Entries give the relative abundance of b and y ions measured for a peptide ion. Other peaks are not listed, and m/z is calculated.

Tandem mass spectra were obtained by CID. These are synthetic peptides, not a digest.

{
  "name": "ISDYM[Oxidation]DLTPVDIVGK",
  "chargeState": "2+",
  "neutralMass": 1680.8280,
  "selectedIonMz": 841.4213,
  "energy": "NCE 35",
  "peaks": [[303.203,6,"y3"],[316.150,3,"b3"],[364.221,1,"y7++"],[416.287,6,"y4"],[471.287,1,"y9++"],[479.214,4,"b4"],[531.314,6,"y5"],[602.318,3,"y11++"],[626.249,13,"b5"],[630.382,4,"y6"],[683.850,11,"y12++"],[727.435,100,"y7"],[741.276,20,"b6"],[741.363,20,"y13++"],[784.879,12,"y14++"],[828.483,56,"y8"],[854.360,12,"b7"],[941.567,13,"y9"],[955.408,16,"b8"],[1052.460,3,"b9"],[1056.594,23,"y10"],[1151.529,5,"b10"],[1203.629,20,"y11"],[1266.556,5,"b11"],[1366.692,3,"y12"],[1379.640,7,"b12"],[1478.708,12,"b13"],[1481.719,3,"y13"],[1535.730,4,"b14"],[1568.751,1,"y14"]]
}

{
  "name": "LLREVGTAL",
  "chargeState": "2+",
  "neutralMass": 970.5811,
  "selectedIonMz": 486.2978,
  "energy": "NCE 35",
  "peaks": [[203.139,20,"y2"],[227.175,10,"b2"],[304.187,3,"y3"],[306.197,1,"b5++"],[334.708,1,"b6++"],[361.208,8,"y4"],[373.214,100,"y7++"],[383.277,10,"b3"],[385.232,9,"b7++"],[420.751,74,"b8++"],[429.756,22,"y8++"],[460.277,3,"y5"],[512.319,6,"b4"],[589.319,3,"y6"],[611.388,27,"b5"],[668.409,9,"b6"],[745.420,17,"y7"],[769.457,43,"b7"],[840.494,42,"b8"],[858.504,3,"y8"]]
}

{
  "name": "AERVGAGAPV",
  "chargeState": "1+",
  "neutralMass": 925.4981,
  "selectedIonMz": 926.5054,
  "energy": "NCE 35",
  "peaks": [[286.176,1,"y3"],[357.188,15,"b3"],[414.235,1,"y5"],[456.257,5,"b4"],[471.256,2,"y6"],[513.278,4,"b5"],[570.325,1,"y7"],[584.315,6,"b6"],[641.337,12,"b7"],[712.374,35,"b8"],[726.426,100,"y8"],[809.426,9,"b9"],[855.468,2,"y9"]]
}

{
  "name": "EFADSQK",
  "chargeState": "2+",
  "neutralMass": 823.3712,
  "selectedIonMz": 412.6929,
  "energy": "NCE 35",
  "peaks": [[147.113,19,"y1"],[239.119,1,"y4++"],[275.171,18,"y2"],[277.118,7,"b2"],[348.155,2,"b3"],[348.172,2,"y6++"],[362.203,100,"y3"],[463.182,1,"b4"],[477.230,80,"y4"],[548.267,57,"y5"],[550.214,2,"b5"],[678.273,4,"b6"],[695.336,3,"y6"]]
}

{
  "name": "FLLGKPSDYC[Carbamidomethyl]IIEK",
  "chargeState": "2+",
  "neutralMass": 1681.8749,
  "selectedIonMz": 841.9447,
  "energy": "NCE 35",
  "peaks": [[261.160,4,"b2"],[276.155,1,"y2"],[372.226,1,"b7++"],[374.244,3,"b3"],[389.239,2,"y3"],[431.265,3,"b4"],[502.324,1,"y4"],[511.271,1,"b9++"],[514.242,1,"y8++"],[559.360,7,"b5"],[562.768,2,"y9++"],[591.287,1,"b10++"],[626.816,3,"y10++"],[647.829,2,"b11++"],[655.326,5,"y11++"],[656.413,1,"b6"],[662.354,2,"y5"],[704.371,1,"b12++"],[711.869,14,"y12++"],[743.445,1,"b7"],[768.411,2,"y13++"],[768.892,2,"b13++"],[825.417,14,"y6"],[858.472,8,"b8"],[940.444,2,"y7"],[1021.535,1,"b9"],[1027.476,2,"y8"],[1124.529,100,"y9"],[1181.566,2,"b10"],[1252.624,3,"y10"],[1294.650,5,"b11"],[1309.646,8,"y11"],[1407.734,5,"b12"],[1422.730,3,"y12"],[1535.814,1,"y13"],[1536.777,3,"b13"]]
}

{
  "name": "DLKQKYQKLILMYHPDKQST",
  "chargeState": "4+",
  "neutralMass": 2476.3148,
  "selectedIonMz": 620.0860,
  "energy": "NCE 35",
  "peaks": [[205.127,1,"b5+++"],[207.098,2,"y2"],[229.118,2,"b2"],[232.129,1,"y4++"],[243.140,1,"b4++"],[259.482,1,"b6+++"],[271.468,1,"y7+++"],[302.168,1,"b7+++"],[307.187,1,"b5++"],[335.156,2,"y3"],[338.169,26,"y6++"],[357.213,3,"b3"],[369.503,1,"y9+++"],[382.561,1,"b9+++"],[388.719,2,"b6++"],[407.197,8,"y10+++"],[420.255,2,"b10+++"],[452.748,3,"b7++"],[457.950,1,"b11+++"],[463.251,6,"y4"],[482.587,1,"y12+++"],[485.272,9,"b4"],[488.230,5,"y8++"],[501.630,4,"b12+++"],[516.795,36,"b8++"],[525.285,4,"y13+++"],[553.750,18,"y9++"],[555.985,15,"b13+++"],[573.338,29,"b9++"],[578.278,13,"y5"],[601.671,72,"b14+++"],[610.292,7,"y10++"],[613.367,1,"b5"],[622.326,2,"y15+++"],[629.880,18,"b10++"],[634.022,4,"b15+++"],[665.024,11,"y16+++"],[666.834,20,"y11++"],[672.364,6,"b16+++"],[675.331,100,"y6"],[686.422,11,"b11++"],[707.710,30,"y17+++"],[723.376,42,"y12++"],[750.409,24,"y18+++"],[751.942,32,"b12++"],[757.749,22,"b18+++"],[776.430,11,"b6"],[786.759,8,"b19+++"],[787.424,36,"y13++"],[812.390,8,"y7"],[833.473,46,"b13++"],[851.453,3,"y14++"],[902.003,34,"b14++"],[904.489,6,"b7"],[932.985,5,"y15++"],[950.529,2,"b15++"],[975.453,4,"y8"],[1008.043,2,"b16++"],[1032.584,1,"b8"],[1061.062,1,"y17++"],[1072.090,3,"b17++"],[1106.494,3,"y9"],[1125.109,1,"y18++"],[1145.668,1,"b9"],[1179.636,1,"b19++"],[1181.651,1,"y19++"],[1219.578,2,"y10"],[1258.752,1,"b10"],[1332.662,1,"y11"],[1371.836,1,"b11"],[1445.746,1,"y12"],[1502.876,1,"b12"],[1665.940,1,"b13"]]
}